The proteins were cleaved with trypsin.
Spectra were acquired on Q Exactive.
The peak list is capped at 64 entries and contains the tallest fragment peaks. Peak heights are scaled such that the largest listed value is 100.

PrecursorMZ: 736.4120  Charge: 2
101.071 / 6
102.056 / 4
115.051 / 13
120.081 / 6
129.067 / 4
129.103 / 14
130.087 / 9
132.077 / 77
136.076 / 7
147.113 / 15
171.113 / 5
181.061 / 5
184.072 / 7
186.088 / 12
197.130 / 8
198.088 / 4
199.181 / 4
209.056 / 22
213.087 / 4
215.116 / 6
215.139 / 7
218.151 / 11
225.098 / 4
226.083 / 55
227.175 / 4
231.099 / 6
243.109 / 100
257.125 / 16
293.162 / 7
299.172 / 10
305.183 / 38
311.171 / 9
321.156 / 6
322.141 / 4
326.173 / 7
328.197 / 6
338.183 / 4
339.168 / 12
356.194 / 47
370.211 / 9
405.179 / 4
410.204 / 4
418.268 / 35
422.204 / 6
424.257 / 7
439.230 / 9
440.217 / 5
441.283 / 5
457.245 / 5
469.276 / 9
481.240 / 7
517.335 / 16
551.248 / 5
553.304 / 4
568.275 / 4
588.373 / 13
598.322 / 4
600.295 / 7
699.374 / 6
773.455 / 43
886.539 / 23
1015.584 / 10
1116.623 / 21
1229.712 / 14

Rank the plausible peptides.
1) NQLTEIGQAVISAK	99%

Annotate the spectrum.
101.071,Imm-Q
102.056,Imm-E
129.103,y_1-18
130.087,y_1-17
147.113,y_1
171.113,internal IG
186.088,internal GQ
197.130,internal LT-18
213.087,internal TE-18
215.116,a_2
215.139,internal LT
218.151,y_2
225.098,b_2-18
226.083,b_2-17
231.099,internal TE
243.109,b_2
257.125,internal GQA
299.172,internal IGQ
305.183,y_3
328.197,a_3
338.183,b_3-18
339.168,b_3-17
356.194,b_3
370.211,internal IGQA
418.268,y_4
439.230,b_4-18
440.217,b_4-17
457.245,b_4
517.335,y_5
568.275,b_5-18
588.373,y_6
699.374,b_6
773.455,y_8
886.539,y_9
1015.584,y_10
1116.623,y_11
1229.712,y_12

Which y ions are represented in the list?
y1, y2, y3, y4, y5, y6, y8, y9, y10, y11 and y12.

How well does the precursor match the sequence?
The deviation from the calculated m/z of 736.4094 is +3.6 ppm.

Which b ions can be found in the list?
b2, b3, b4 and b6.

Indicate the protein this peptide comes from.
TIGR00255 family protein (HMPREF9195_01108, A0AA87TF29, Treponema medium), residues 261 to 274.